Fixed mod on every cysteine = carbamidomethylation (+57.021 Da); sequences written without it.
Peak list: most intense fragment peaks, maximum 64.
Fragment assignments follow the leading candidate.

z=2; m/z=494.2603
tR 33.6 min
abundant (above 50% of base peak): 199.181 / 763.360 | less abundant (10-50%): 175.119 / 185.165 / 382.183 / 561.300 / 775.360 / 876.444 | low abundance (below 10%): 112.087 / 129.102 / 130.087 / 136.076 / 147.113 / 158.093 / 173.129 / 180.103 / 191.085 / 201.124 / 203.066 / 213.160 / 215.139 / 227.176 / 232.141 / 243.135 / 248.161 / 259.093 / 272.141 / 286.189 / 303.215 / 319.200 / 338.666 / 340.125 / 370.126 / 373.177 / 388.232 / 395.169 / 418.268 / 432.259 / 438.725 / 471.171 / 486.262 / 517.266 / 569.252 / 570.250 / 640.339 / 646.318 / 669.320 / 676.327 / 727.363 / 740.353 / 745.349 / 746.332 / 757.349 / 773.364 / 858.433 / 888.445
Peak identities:
* 175.119 = y1 +R
* 388.232 = y3 +VN
* 646.318 = y5 +EE
* 775.360 = y6 +E
* 888.445 = y7 +I
* 213.160 = b2 +VI
* 158.093 = y1-NH3
* 757.349 = y6-H2O
* 185.165 = a2
* 112.087 = Imm-R-NH3
Putative peptide: VIEEEVNR
Chance of being right: 0.99
PTMs: none
Elemental formula: C41H70N12O16
Monoisotopic mass: 986.5033 Da
Source protein: Uncharacterized protein (A0A8R1WHV7)
Protein positions: 516-523
Taxon: Bombyx mori
Order taken from the database: V6-N7

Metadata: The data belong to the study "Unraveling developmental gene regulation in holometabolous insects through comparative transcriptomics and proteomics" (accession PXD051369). Sample species: Bombyx mori. The proteins had been digested by trypsin. Instrument and fragmentation method: Orbitrap Exploris 480, HCD.